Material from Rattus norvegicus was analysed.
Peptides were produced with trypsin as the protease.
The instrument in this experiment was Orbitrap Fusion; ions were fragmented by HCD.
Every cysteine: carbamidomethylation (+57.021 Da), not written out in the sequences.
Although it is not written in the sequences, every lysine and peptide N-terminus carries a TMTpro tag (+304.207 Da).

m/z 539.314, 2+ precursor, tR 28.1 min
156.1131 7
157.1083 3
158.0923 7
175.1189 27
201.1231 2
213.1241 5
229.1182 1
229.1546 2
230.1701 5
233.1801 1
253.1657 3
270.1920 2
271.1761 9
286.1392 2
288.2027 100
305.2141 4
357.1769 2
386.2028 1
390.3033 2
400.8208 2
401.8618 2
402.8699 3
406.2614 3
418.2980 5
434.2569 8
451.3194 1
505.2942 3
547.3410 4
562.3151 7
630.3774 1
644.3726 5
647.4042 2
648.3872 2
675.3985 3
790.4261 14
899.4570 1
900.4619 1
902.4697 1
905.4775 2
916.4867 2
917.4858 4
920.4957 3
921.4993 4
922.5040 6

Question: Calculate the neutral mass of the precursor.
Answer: 1076.613 Da, calculated as (m/z − 1.00728) × 2.

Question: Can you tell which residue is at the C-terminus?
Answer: Arginine, symbol R.

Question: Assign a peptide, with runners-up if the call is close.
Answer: EAGLDLR
Confidence in the match: very strong

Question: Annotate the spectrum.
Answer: {"288.20": "y2", "175.12": "y1", "790.43": "b5", "271.18": "y2-NH3", "434.26": "b1", "562.32": "b3", "158.09": "y1-NH3", "644.37": "y6", "305.21": "intact tag", "675.40": "b4", "505.29": "b2", "157.11": "y1-H2O", "406.26": "a1", "201.12": "internal-LD-CO", "270.19": "y2-H2O", "647.40": "a4", "286.14": "internal-GLD", "357.18": "internal-AGLD", "386.20": "y3-NH3", "229.12": "internal-LD"}